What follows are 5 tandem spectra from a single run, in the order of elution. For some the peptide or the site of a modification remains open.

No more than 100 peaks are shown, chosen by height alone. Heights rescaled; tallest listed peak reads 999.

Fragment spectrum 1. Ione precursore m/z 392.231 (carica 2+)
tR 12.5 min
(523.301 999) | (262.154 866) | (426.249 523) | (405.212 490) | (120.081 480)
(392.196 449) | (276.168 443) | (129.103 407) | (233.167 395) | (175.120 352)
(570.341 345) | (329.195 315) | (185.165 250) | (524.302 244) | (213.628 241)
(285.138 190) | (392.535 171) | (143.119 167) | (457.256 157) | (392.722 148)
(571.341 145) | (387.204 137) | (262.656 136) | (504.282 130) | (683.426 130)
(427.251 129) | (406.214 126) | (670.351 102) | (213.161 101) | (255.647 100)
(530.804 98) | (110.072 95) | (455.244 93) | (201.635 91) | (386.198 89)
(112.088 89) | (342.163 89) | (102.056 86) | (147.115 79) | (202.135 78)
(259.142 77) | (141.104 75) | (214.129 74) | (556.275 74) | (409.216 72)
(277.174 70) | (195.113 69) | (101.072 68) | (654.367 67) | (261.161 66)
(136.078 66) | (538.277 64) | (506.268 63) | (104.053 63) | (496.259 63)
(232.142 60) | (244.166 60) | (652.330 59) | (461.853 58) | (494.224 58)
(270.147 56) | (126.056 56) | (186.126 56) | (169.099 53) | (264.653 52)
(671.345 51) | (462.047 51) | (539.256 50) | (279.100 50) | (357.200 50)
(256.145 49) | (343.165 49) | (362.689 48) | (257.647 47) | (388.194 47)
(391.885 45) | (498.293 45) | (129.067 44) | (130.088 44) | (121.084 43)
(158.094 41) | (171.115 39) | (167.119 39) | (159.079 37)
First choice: IFPPPGR
Estimated confidence: 0.75
Close rivals: none close
Peaks accounted for:
- y1, 175.120
- y2, 232.142
- y3, 329.195
- y4, 426.249
- y4^2, 213.628
- y5, 523.301
- y5^2, 262.154
- b2, 261.161
- y1-NH3, 158.094
- y2-H2O, 214.129
- a2, 233.167
- int(PP-CO), 167.119
- int(PP), 195.113
- R-NH3 immonium, 112.088
- F immonium, 120.081
- F immonium M+1, 121.084
- y5^2 M+1, 262.656
- y4 M+1, 427.251
- y5 M+1, 524.302

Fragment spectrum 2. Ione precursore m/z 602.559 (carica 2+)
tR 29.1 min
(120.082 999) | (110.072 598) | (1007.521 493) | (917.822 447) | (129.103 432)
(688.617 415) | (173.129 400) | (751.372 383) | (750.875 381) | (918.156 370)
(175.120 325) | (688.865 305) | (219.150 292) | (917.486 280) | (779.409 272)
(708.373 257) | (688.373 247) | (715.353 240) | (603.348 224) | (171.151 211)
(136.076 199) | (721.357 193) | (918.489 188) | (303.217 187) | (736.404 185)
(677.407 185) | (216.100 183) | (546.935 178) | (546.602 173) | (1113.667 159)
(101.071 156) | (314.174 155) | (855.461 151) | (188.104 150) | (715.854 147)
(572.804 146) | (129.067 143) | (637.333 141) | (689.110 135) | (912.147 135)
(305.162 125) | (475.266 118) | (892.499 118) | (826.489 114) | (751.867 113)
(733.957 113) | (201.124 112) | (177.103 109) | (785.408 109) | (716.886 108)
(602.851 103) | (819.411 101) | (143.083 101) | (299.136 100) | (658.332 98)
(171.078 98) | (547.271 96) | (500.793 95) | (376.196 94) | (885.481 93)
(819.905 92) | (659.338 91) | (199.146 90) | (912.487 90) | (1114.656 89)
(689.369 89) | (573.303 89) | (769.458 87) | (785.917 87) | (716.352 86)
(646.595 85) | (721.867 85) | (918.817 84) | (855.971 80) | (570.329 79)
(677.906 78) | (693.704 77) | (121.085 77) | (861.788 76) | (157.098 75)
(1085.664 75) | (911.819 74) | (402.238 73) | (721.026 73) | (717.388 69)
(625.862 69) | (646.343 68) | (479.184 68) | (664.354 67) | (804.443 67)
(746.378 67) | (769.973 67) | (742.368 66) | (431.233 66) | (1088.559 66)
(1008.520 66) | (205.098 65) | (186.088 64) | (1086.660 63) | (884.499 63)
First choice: not identified

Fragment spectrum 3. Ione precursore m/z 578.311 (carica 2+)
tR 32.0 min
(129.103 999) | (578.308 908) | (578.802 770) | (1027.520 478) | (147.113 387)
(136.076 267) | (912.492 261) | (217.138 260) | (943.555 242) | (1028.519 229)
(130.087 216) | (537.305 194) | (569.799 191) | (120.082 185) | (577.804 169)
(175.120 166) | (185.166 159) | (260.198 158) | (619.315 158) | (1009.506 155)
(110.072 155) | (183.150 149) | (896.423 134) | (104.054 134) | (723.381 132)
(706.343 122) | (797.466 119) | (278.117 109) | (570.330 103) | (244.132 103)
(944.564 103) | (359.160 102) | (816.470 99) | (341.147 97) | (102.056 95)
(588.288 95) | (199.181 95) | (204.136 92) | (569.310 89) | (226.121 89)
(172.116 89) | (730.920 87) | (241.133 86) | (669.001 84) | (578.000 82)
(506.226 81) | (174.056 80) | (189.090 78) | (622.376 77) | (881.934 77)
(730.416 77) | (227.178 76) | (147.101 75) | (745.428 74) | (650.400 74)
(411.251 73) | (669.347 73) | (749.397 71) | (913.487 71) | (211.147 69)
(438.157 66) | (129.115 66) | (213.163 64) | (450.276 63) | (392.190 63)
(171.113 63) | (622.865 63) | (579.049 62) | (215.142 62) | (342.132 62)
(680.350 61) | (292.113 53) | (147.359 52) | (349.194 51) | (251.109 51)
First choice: no reliable match

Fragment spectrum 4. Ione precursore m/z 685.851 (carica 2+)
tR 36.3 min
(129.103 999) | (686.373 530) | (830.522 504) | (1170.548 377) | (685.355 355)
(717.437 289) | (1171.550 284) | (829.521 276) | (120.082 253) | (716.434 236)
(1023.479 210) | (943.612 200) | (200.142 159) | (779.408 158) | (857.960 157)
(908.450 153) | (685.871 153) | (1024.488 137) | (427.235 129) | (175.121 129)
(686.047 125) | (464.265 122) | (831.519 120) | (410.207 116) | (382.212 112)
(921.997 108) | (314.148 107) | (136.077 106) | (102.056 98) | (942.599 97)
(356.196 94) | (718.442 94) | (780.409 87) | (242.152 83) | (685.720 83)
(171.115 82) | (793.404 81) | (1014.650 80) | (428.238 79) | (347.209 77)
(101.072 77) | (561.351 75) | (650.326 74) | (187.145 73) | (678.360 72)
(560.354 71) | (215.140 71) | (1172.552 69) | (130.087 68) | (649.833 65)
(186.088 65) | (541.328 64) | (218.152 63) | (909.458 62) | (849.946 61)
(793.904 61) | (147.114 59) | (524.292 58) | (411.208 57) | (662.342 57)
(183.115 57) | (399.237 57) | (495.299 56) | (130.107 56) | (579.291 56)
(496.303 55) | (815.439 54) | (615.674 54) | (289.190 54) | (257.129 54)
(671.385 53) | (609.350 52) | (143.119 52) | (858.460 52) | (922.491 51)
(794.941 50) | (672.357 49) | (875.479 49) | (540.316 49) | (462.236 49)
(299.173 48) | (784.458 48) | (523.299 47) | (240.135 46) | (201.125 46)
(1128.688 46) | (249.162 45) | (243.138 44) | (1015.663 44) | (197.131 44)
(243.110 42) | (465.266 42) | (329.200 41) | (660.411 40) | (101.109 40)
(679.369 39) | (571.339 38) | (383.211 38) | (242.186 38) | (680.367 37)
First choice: no peptide assigned
Part of the spectrum fits: AKFDETVDAAFR, 2+, precursor 685.34. Ions: y1 175.121, b3 347.209, b4 462.236, y4 464.265, y5 579.291, y6 678.360, y7 779.408, y8 908.450, y9 1023.479, y10 1170.548

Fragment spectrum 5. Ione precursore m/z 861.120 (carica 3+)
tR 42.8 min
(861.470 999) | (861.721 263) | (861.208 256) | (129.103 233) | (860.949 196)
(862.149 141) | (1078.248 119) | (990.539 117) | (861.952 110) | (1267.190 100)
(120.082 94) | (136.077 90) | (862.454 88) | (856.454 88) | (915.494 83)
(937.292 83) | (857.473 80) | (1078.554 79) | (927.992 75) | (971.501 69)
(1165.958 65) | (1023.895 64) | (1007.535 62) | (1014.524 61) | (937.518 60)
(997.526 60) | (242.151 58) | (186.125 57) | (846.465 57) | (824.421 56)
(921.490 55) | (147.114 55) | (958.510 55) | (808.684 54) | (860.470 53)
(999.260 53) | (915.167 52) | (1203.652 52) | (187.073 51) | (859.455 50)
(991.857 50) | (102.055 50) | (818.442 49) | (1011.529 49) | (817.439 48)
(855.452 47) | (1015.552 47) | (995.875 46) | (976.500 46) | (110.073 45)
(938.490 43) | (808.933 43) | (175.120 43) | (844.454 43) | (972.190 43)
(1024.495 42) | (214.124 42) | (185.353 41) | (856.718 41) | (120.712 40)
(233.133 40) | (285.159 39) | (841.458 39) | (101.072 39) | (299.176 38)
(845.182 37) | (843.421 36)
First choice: none found

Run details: Organism of origin: Acididesulfobacillus acetoxydans. Sample conditions: strain: DSM 29876; material: cells; medium: anoxic basal medium with glycerol and yeast extract; time: mid-exponential phase; treatment: sulfate as electron acceptor (20 mM sulfate). Proteolysis: trypsin. Acquisition details: instrument Orbitrap Exploris 480, fragmentation HCD.